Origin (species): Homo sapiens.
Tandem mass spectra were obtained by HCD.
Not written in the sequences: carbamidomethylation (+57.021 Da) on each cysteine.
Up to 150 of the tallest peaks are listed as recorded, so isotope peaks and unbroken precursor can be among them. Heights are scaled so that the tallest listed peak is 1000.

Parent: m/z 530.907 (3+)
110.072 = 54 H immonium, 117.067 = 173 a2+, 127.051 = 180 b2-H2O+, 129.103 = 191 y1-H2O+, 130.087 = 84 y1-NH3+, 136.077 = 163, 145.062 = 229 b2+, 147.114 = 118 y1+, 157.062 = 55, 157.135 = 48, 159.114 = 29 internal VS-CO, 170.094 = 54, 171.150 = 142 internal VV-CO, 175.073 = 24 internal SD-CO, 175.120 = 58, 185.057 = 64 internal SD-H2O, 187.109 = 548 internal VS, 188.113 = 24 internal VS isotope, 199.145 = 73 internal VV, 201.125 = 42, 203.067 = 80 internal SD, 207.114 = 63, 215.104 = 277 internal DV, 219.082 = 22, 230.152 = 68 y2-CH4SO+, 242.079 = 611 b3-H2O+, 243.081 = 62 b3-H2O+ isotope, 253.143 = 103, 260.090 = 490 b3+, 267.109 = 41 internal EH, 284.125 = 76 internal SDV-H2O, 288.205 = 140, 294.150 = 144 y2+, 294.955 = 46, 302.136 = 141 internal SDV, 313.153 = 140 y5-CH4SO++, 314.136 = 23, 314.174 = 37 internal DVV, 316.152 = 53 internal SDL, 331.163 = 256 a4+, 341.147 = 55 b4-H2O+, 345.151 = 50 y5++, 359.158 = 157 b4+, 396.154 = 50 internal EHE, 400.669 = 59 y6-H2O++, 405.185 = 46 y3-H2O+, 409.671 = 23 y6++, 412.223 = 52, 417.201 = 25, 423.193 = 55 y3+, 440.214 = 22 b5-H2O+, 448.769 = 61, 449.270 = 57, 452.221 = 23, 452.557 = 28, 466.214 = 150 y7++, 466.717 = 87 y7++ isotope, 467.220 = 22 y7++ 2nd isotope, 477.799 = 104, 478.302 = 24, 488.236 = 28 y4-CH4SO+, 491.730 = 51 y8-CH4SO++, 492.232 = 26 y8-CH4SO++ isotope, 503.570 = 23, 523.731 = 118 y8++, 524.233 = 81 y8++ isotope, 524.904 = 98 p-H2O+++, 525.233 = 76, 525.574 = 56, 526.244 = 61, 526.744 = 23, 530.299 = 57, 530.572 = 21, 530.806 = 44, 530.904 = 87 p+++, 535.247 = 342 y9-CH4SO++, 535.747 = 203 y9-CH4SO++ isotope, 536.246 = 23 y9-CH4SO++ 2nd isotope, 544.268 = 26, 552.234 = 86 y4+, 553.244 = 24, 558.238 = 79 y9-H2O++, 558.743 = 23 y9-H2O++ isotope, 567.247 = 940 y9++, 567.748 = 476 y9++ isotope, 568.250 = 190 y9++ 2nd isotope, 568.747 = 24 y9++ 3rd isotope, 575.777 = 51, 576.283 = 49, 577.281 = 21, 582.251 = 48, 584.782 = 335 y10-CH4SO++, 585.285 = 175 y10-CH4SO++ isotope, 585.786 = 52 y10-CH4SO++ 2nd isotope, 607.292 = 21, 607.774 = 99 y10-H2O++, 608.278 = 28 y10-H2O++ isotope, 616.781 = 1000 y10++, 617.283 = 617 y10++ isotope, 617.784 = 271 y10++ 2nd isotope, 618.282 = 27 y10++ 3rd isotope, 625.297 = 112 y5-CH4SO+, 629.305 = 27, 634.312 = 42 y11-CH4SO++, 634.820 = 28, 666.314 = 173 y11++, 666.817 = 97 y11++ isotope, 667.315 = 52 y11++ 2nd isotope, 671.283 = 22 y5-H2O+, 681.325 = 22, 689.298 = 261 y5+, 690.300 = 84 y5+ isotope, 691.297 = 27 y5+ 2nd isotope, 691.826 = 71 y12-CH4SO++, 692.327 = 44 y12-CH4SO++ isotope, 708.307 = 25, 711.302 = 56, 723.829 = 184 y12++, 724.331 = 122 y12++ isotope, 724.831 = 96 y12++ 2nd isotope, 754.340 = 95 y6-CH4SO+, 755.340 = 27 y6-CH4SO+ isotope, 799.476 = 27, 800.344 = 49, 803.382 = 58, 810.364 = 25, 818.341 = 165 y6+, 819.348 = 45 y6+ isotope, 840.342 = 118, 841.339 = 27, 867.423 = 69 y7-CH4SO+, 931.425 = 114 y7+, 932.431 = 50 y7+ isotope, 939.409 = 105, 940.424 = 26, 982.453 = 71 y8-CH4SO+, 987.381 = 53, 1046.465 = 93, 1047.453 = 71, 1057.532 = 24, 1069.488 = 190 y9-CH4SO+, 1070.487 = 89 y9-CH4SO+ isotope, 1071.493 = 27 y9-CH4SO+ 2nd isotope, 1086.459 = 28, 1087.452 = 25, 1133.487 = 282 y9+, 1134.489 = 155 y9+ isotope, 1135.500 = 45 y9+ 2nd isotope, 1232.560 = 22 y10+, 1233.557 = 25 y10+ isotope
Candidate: GSDVVSDLEHEEM[Oxidation]K (confidence 0.99)
Mods: oxidation on M13 | Molecular formula: C64H103N17O28S | Monoisotopic mass: 1589.6879 Da | Cleavages seen: 12 of 13 | Protein match: Cilia- and flagella-associated protein 36 (CFAP36, Q96G28) | Order not fixed by the main ion series: G1-S2